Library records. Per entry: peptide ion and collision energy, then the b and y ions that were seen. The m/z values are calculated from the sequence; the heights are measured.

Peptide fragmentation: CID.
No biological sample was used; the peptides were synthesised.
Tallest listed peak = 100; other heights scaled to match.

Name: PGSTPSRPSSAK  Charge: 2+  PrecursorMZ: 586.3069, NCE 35
[218.150, 5%] = y2,
[242.114, 8%] = b3,
[305.182, 4%] = y3,
[343.161, 23%] = b4,
[415.230, 3%] = y8^2,
[440.214, 4%] = b5,
[465.754, 2%] = y9^2,
[477.736, 8%] = b10^2,
[489.267, 36%] = y5,
[509.270, 35%] = y10^2,
[513.254, 10%] = b11^2,
[537.781, 38%] = y11^2,
[645.368, 1%] = y6,
[683.347, 20%] = b7,
[732.400, 2%] = y7,
[829.453, 100%] = y8,
[930.500, 8%] = y9,
[954.464, 5%] = b10,
[1017.532, 3%] = y10,
[1025.501, 22%] = b11,
[1074.554, 8%] = y11

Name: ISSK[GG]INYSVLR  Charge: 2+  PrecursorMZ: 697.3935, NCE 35
[288.155, 11%] = b3,
[387.271, 9%] = y3,
[474.303, 40%] = y4,
[530.293, 16%] = b4,
[553.796, 21%] = b9^2,
[597.336, 100%] = y9^2,
[610.338, 1%] = b10^2,
[637.367, 29%] = y5,
[640.852, 51%] = y10^2,
[643.377, 30%] = b5,
[751.410, 87%] = y6,
[757.420, 8%] = b6,
[864.494, 68%] = y7,
[920.484, 15%] = b7,
[1007.516, 4%] = b8,
[1106.584, 13%] = b9,
[1193.664, 7%] = y9,
[1219.668, 9%] = b10,
[1280.696, 2%] = y10

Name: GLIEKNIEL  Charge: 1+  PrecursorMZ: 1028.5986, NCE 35
[413.239, 11%] = b4,
[541.334, 15%] = b5,
[616.366, 15%] = y5,
[655.377, 32%] = b6,
[745.409, 16%] = y6,
[768.461, 100%] = b7,
[858.493, 7%] = y7,
[897.504, 88%] = b8

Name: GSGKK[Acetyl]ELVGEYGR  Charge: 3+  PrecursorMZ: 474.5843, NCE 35
[232.140, 2%] = y2,
[291.138, 3%] = y5^2,
[340.672, 14%] = y6^2,
[371.708, 18%] = b7^2,
[395.204, 13%] = y3,
[397.214, 3%] = y7^2,
[421.243, 78%] = b8^2,
[449.753, 9%] = b9^2,
[500.283, 2%] = b5,
[514.275, 9%] = b10^2,
[524.246, 11%] = y4,
[581.268, 100%] = y5,
[595.806, 3%] = b11^2,
[610.835, 1%] = y10^2,
[629.325, 4%] = b6,
[639.346, 8%] = y11^2,
[680.336, 16%] = y6,
[742.409, 14%] = b7,
[841.478, 4%] = b8

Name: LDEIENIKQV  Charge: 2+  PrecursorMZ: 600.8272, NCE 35
[229.118, 9%] = b2,
[246.145, 6%] = y2,
[358.161, 9%] = b3,
[374.240, 19%] = y3,
[471.245, 7%] = b4,
[478.258, 4%] = b8^2,
[486.772, 5%] = y8^2,
[487.324, 5%] = y4,
[542.288, 100%] = b9^2,
[544.285, 2%] = y9^2,
[714.330, 4%] = b6,
[730.409, 13%] = y6,
[827.415, 17%] = b7,
[843.493, 6%] = y7,
[955.509, 12%] = b8,
[972.536, 6%] = y8,
[1083.568, 5%] = b9

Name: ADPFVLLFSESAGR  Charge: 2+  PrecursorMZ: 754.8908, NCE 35
[232.140, 5%] = y2,
[303.178, 7%] = y3,
[390.210, 21%] = y4,
[431.193, 3%] = b4,
[519.252, 25%] = y5,
[530.261, 29%] = b5,
[606.284, 44%] = y6,
[613.332, 3%] = y11^2,
[643.345, 33%] = b6,
[661.859, 100%] = y12^2,
[719.372, 8%] = y13^2,
[866.437, 34%] = y8,
[903.497, 44%] = b8,
[979.521, 42%] = y9,
[990.529, 21%] = b9,
[1078.589, 7%] = y10,
[1119.572, 8%] = b10,
[1206.604, 11%] = b11,
[1225.658, 1%] = y11,
[1277.641, 8%] = b12,
[1334.663, 4%] = b13

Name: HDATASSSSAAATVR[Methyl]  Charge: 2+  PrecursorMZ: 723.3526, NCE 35
[253.093, 41%] = b2,
[288.203, 7%] = y2,
[324.130, 16%] = b3,
[335.643, 2%] = b7^2,
[345.201, 9%] = y7^2,
[379.159, 4%] = b8^2,
[388.717, 2%] = y8^2,
[389.251, 9%] = y3,
[425.178, 13%] = b4,
[432.233, 8%] = y9^2,
[458.194, 3%] = b10^2,
[460.288, 14%] = y4,
[493.712, 7%] = b11^2,
[496.215, 39%] = b5,
[511.267, 2%] = y11^2,
[529.231, 5%] = b12^2,
[531.325, 13%] = y5,
[561.791, 5%] = y12^2,
[583.247, 31%] = b6,
[597.310, 6%] = y13^2,
[602.362, 32%] = y6,
[629.289, 7%] = b14^2,
[670.279, 23%] = b7,
[689.394, 43%] = y7,
[757.311, 2%] = b8,
[776.426, 47%] = y8,
[844.343, 8%] = b9,
[863.458, 86%] = y9,
[915.380, 11%] = b10,
[950.490, 100%] = y10,
[986.417, 6%] = b11,
[1021.527, 79%] = y11,
[1057.454, 4%] = b12,
[1122.575, 82%] = y12,
[1158.502, 3%] = b13,
[1193.612, 97%] = y13,
[1257.571, 15%] = b14,
[1308.639, 44%] = y14

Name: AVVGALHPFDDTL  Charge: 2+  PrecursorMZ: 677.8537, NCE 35
[233.150, 2%] = y2,
[270.181, 2%] = b3,
[348.177, 3%] = y3,
[398.240, 4%] = b5,
[422.695, 1%] = y7^2,
[463.203, 2%] = y4,
[504.269, 5%] = b10^2,
[511.324, 12%] = b6,
[543.267, 4%] = y10^2,
[561.783, 7%] = b11^2,
[592.801, 51%] = y11^2,
[610.272, 1%] = y5,
[612.306, 100%] = b12^2,
[642.335, 5%] = y12^2,
[648.383, 18%] = b7,
[707.325, 19%] = y6,
[844.384, 11%] = y7,
[892.504, 6%] = b9,
[957.468, 9%] = y8,
[1007.531, 5%] = b10,
[1028.505, 3%] = y9,
[1085.526, 18%] = y10,
[1122.558, 9%] = b11,
[1184.595, 7%] = y11,
[1223.605, 3%] = b12

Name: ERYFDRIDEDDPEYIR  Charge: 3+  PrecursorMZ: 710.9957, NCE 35
[286.151, 2%] = b2,
[288.203, 2%] = y2,
[339.184, 8%] = y5^2,
[434.209, 7%] = b6^2,
[451.266, 6%] = y3,
[518.733, 1%] = y8^2,
[548.265, 26%] = b8^2,
[576.246, 6%] = y9^2,
[580.309, 8%] = y4,
[596.283, 1%] = b4,
[612.786, 4%] = b9^2,
[632.788, 3%] = y10^2,
[670.299, 27%] = b10^2,
[677.362, 100%] = y5,
[727.813, 79%] = b11^2,
[768.352, 11%] = y12^2,
[776.339, 2%] = b12^2,
[792.389, 9%] = y6,
[840.860, 3%] = b13^2,
[841.886, 12%] = y13^2,
[867.411, 2%] = b6,
[907.416, 2%] = y7,
[922.392, 16%] = b14^2,
[923.418, 8%] = y14^2,
[978.934, 2%] = b15^2,
[980.495, 2%] = b7,
[1001.469, 1%] = y15^2,
[1036.458, 9%] = y8,
[1151.485, 2%] = y9,
[1264.569, 5%] = y10

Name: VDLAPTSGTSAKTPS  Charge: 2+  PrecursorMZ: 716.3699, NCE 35
[203.103, 6%] = y2,
[304.150, 14%] = y3,
[328.187, 19%] = b3,
[399.224, 21%] = b4,
[432.245, 10%] = y4,
[496.277, 1%] = b5,
[503.282, 4%] = y5,
[517.262, 46%] = y11^2,
[552.780, 11%] = y12^2,
[564.798, 1%] = b12^2,
[590.314, 7%] = y6,
[597.324, 6%] = b6,
[609.322, 7%] = y13^2,
[615.322, 8%] = b13^2,
[663.849, 6%] = b14^2,
[666.836, 5%] = y14^2,
[684.356, 8%] = b7,
[691.362, 4%] = y7,
[741.378, 2%] = b8,
[748.384, 8%] = y8,
[835.416, 7%] = y9,
[842.425, 5%] = b9,
[929.457, 3%] = b10,
[936.463, 3%] = y10,
[1000.495, 13%] = b11,
[1033.516, 100%] = y11,
[1104.553, 13%] = y12,
[1128.589, 20%] = b12,
[1217.637, 2%] = y13,
[1229.637, 71%] = b13

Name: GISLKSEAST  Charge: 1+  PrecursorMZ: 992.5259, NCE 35
[371.229, 5%] = b4,
[499.324, 9%] = b5,
[586.356, 24%] = b6,
[622.304, 17%] = y6,
[715.398, 40%] = b7,
[735.388, 12%] = y7,
[786.436, 100%] = b8,
[822.420, 25%] = y8,
[873.468, 86%] = b9